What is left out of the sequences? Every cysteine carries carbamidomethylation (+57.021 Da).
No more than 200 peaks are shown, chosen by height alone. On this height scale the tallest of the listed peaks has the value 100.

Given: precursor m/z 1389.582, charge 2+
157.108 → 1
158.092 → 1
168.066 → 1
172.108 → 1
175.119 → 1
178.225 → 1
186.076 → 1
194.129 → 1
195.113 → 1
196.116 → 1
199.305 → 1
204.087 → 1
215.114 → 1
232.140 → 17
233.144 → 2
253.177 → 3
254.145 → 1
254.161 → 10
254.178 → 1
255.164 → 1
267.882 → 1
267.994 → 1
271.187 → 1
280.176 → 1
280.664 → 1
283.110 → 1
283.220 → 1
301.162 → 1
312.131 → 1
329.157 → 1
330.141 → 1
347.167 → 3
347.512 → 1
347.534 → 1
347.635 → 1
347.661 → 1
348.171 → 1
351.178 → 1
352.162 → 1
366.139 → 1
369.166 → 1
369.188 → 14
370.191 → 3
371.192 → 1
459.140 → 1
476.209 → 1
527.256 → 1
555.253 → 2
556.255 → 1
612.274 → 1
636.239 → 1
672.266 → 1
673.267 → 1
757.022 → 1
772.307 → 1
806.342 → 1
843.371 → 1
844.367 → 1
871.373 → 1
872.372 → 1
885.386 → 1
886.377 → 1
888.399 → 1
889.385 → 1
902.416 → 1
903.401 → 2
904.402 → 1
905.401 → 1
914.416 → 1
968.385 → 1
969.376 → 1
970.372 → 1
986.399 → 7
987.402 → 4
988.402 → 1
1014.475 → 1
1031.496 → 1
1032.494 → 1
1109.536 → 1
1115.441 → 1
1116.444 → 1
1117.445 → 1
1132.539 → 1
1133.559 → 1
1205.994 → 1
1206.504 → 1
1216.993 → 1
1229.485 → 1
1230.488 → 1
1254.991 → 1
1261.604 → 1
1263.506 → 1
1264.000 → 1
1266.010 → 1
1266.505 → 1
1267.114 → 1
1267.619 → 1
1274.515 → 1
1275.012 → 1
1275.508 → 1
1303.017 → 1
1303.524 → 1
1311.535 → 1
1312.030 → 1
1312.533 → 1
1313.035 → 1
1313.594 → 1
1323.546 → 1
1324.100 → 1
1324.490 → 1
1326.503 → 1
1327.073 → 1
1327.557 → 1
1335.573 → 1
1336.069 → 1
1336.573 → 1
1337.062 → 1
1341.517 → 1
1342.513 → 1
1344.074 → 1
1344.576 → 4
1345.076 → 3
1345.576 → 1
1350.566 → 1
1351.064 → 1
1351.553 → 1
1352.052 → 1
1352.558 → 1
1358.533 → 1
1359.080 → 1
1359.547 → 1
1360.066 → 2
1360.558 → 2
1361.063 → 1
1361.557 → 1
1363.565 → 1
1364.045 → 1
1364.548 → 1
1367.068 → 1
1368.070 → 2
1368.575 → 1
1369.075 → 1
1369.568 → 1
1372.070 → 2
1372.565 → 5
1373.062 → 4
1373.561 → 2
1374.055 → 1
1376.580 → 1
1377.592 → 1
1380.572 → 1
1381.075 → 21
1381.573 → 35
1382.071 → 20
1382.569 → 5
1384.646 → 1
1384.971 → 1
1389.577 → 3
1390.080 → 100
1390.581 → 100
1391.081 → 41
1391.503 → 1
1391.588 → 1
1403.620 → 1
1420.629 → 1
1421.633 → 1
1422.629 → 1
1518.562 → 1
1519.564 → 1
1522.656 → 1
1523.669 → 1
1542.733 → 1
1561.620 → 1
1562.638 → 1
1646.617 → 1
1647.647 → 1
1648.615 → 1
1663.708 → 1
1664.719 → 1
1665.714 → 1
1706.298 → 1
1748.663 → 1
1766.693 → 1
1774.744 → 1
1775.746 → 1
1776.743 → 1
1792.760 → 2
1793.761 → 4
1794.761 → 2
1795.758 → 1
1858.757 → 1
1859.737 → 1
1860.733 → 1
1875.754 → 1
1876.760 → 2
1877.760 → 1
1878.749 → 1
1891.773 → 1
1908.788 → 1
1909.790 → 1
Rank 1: RPDGEGCVDENECQTKPGICEN[Deamidated]GR [secure, 99%]
Modifications: deamidation on N22
Elemental formula: C107H172N36O45S3
Calculated mass: 2777.1439 Da
Bonds covered: 21 of 23
Peak identities: y1-H2O+ 157.11, y1-NH3+ 158.09, y1+ 175.12, y2-NH3+ 215.11, y2+ 232.14, y2+ iso1 233.14, b2+ 254.16, b2+ iso1 255.16, y3-H2O+ 329.16, y3-NH3+ 330.14, y3+ 347.17, b3-H2O+ 351.18, b3-NH3+ 352.16, b3+ 369.19, b3+ iso1 370.19, b3+ iso2 371.19, y4+ 476.21, a5+ 527.26, b5+ 555.25, b5+ iso1 556.26, b6+ 612.27, y5+ 636.24, int PGICEN[Deamidated] 672.27, int PGICEN[Deamidated] iso1 673.27, b7+ 772.31, y7+ 806.34, b8+ 871.37, b8+ iso1 872.37, y8-H2O+ 885.39, y8-NH3+ 886.38, y8+ 903.40, y8+ iso1 904.40, y8+ iso2 905.40, b9-H2O+ 968.39, b9-NH3+ 969.38, b9-NH3+ iso1 970.37, b9+ 986.40, b9+ iso1 987.40, b9+ iso2 988.40, y9-NH3+ 1014.48, y9+ 1031.50, y9+ iso1 1032.49, b10+ 1115.44, b10+ iso1 1116.44, b10+ iso2 1117.45, y10+ 1132.54, b11+ 1229.49, y23-NH3++ 1303.02, y23-NH3++ iso1 1303.52, y23++ 1311.54, b12+ 1358.53, b12+ iso1 1359.55, b12+ iso2 1360.56, b12+ iso3 1361.56, parent-H2O++ 1380.57, parent-NH3++ 1381.08, parent-NH3++ iso1 1381.57, parent-NH3++ iso2 1382.07, parent-NH3++ iso3 1382.57, parent++ 1389.58, y12+ 1420.63, y12+ iso1 1421.63, y12+ iso2 1422.63, b13+ 1518.56, b13+ iso1 1519.56, b14+ 1646.62, y14+ 1663.71, y14+ iso1 1664.72, y14+ iso2 1665.71, y15-H2O+ 1774.74, y15-NH3+ 1775.75, y15-NH3+ iso1 1776.74, y15+ 1792.76, y15+ iso1 1793.76, y15+ iso2 1794.76, y15+ iso3 1795.76, b16+ 1875.75, b16+ iso1 1876.76, b16+ iso2 1877.76, b16+ iso3 1878.75

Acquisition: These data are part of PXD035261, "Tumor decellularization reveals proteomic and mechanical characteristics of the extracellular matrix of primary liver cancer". Sample source (organism): Homo sapiens. Proteins were subjected to digestion with trypsin. Run on Orbitrap Fusion Lumos, fragmented with HCD.